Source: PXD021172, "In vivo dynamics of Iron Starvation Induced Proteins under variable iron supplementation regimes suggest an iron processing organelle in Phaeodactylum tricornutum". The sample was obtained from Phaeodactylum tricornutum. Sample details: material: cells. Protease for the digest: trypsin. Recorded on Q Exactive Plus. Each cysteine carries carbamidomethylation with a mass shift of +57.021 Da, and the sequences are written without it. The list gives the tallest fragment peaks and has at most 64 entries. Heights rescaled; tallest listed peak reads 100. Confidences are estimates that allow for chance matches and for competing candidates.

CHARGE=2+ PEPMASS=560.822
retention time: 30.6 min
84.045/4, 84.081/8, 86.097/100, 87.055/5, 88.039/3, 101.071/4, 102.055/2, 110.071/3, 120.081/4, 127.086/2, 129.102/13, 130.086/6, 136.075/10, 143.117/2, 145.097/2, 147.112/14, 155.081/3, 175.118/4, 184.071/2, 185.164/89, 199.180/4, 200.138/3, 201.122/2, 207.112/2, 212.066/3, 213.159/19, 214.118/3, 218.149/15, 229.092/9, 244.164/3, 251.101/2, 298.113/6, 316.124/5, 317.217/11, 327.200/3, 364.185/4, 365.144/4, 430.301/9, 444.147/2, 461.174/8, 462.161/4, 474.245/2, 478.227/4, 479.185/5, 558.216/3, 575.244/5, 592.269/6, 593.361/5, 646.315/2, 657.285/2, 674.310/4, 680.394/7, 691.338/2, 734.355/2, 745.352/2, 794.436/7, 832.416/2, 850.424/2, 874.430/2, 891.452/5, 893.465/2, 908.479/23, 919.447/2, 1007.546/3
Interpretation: LVNNSYLVAK (confidence 99%)
PTMs: none
Elemental formula: C51H85N13O15
Explained intensity: 81%
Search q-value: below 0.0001
Protein: AAA+ ATPase domain-containing protein (PHATRDRAFT_17504, B7FPI1)
What each peak is: y1 = 147.112 | y2 = 218.149 | y3 = 317.217 | y4 = 430.301 | y5 = 593.361 | y6 = 680.394 | y7 = 794.436 | y8 = 908.479 | y9 = 1007.546 | b2 = 213.159 | b3 = 327.200 | b6 = 691.338 | y1-H2O = 129.102 | y1-NH3 = 130.086 | y2-H2O = 200.138 | y2-NH3 = 201.122 | y8-NH3 = 891.452 | b6-NH3 = 674.310 | a2 = 185.164 | int VN = 214.118 | int NN = 229.092 | int SY = 251.101 | int NNS-H2O = 298.113 | int NNS = 316.124 | int SYL = 364.185 | int NSY = 365.144 | int NSYL = 478.227 | int NNSY = 479.185 | immonium K-NH3 = 84.081 | immonium L/I = 86.097 | immonium N = 87.055 | immonium Y = 136.075